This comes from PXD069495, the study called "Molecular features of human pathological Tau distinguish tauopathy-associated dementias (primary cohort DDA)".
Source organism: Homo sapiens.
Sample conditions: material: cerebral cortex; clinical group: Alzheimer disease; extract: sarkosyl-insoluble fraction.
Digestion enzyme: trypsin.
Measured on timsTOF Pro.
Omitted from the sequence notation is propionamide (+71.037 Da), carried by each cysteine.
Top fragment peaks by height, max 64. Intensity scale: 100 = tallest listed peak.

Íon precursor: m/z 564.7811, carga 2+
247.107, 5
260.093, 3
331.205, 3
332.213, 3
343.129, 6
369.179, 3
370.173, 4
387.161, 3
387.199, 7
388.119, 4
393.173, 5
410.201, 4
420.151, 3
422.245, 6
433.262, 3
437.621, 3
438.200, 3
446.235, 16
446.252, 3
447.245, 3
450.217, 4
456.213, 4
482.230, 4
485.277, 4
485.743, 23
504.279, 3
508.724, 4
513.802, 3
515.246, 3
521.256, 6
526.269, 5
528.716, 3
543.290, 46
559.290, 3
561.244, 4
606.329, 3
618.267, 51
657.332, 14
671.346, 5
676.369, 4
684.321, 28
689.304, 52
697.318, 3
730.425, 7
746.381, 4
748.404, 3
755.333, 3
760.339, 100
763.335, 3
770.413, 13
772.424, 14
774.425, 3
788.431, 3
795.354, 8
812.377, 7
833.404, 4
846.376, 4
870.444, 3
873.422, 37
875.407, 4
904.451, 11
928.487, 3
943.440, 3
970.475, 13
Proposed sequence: SAPLAAGCPDR, probability 99%
Calculated monoisotopic mass: 1127.5393 Da
Precursor mass error: +7.4 ppm
Explained intensity: 48%
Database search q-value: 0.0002
Precursor neutral mass: 1127.548 Da
Residues whose order the peaks leave open: P9-R11
Fragment annotation:
mz,ion
760.34,y7
689.30,y6
618.27,y5
873.42,y8
485.74,y9²⁺
970.48,y9
387.20,y3
521.26,y10²⁺
370.17,y3-NH3
561.24,y4